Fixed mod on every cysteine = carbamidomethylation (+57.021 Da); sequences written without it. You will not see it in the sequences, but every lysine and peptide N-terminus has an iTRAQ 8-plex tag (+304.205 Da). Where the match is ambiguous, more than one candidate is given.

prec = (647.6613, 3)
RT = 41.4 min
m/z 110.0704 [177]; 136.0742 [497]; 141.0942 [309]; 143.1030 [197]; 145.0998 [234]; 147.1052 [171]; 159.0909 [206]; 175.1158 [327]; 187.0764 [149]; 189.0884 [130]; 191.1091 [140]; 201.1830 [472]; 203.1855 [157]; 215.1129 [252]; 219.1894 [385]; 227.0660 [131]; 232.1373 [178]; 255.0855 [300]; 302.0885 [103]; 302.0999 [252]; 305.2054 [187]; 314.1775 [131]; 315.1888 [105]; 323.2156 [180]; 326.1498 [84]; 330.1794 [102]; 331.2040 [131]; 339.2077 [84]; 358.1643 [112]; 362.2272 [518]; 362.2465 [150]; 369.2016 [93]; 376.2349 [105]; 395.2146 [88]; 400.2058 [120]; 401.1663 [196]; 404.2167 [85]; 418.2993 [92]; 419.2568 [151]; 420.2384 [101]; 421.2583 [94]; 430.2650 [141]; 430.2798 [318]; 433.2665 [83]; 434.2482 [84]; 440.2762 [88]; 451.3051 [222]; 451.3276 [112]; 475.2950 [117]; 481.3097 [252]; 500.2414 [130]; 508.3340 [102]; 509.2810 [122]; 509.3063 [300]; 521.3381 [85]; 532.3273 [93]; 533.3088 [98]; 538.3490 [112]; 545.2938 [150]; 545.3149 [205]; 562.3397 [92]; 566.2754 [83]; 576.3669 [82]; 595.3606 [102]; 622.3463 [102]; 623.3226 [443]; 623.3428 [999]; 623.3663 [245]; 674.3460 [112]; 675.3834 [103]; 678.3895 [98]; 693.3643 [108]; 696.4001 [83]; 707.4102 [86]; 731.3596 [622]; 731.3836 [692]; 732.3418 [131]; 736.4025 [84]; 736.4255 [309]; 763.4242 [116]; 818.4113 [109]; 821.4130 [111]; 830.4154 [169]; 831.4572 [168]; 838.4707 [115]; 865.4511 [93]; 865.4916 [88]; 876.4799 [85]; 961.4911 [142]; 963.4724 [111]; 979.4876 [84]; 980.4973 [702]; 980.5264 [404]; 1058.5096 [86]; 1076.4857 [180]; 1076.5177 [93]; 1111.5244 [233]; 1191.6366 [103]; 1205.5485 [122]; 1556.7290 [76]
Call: GFNIEDMVGEDVVGR (0.99)
Chemical formula: C76[13C]7H133N22[15N]O28S; Calculated monoisotopic mass: 1939.9616 Da; Error: +0.2 ppm; Bond coverage: 14 of 14; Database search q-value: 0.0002; Order not shown by the fragments: none
Annotation:
y1: 175.12
y2-NH3: 215.11
y2: 232.14
y3-NH3: 314.18
y3: 331.20
b1: 362.23
int. VGED: 401.17
y4: 430.28
a2: 481.31
b2: 509.31
y5: 545.29
a3: 595.36
b3: 623.34
y6: 674.35
y7: 731.36
b4: 736.43
y9: 961.49
b6-NH3: 963.47
b6: 980.50
y10-H2O: 1058.51
y10: 1076.52
b7: 1111.52
y11: 1205.55

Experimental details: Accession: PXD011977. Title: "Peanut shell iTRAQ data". Sample source (organism): Arachis hypogaea. Recorded for this sample: run type: fraction series; material: shell; extract: high-pH reversed-phase peptide fraction; itraq channels: mixed treatment conditions. The peptides come from proteins digested with trypsin. The data come from TripleTOF 5600.